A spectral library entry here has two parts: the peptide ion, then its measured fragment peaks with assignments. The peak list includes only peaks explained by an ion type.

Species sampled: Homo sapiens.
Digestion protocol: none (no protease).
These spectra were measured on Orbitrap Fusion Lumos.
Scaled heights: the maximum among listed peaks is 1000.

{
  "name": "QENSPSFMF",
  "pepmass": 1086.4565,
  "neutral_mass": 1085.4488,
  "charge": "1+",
  "peak_mz": [442.156,628.278,120.080,258.108,279.116,441.172,372.148,297.126],
  "h": [1000,838,537,527,461,428,309,283],
  "annotation": ["b4-NH3+","y5+","imm(F)","b2+","y2-H2O+","b4-H2O+","b3+","y2+"]
}
Match confidence: firm

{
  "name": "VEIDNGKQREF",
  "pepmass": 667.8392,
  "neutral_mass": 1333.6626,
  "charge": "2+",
  "peak_mz": [1334.667,1106.556,993.472,878.446,1235.597,229.118,1169.587,764.403,579.287,201.123,976.447,1217.591,659.325,1089.527,1040.554,451.229,545.269],
  "h": [1000,270,154,109,107,88,47,35,35,34,30,26,25,23,21,17,13],
  "annotation": ["parent+","y9+","y8+","y7+","y10+","b2+","b10+","y6+","y4+","a2+","y8-NH3+","y10-H2O+","parent-NH3++","y9-NH3+","b9+","y3+","y9-NH3++"]
}
Match confidence: firm

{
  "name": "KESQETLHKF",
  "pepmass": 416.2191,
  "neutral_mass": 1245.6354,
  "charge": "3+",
  "peak_mz": [431.239,120.081,294.181,645.371,544.324,456.207,110.071,410.543,885.450,585.250,774.413,352.197,166.086,602.276,240.134,173.092,241.118,480.293,345.175,258.144,559.776,379.245,953.463,495.254,550.776,756.405,686.304,703.323],
  "h": [1000,619,611,549,488,390,300,294,268,241,240,235,225,215,206,199,167,154,150,124,123,121,121,115,112,111,111,109],
  "annotation": ["y3+","imm(F)","y2+","y5+","y4+","b4-NH3+","imm(H)","parent-NH3+++","y7-NH3+","b5-NH3+","y6+","TLH internal","y1+","b5+","b2-H2O+","b3++","b2-NH3+","TLHK internal","b3+","b2+","y9++","LHK internal","b8+","y8++","y9-H2O++","y6-H2O+","b6-NH3+","b6+"]
}
Match confidence: firm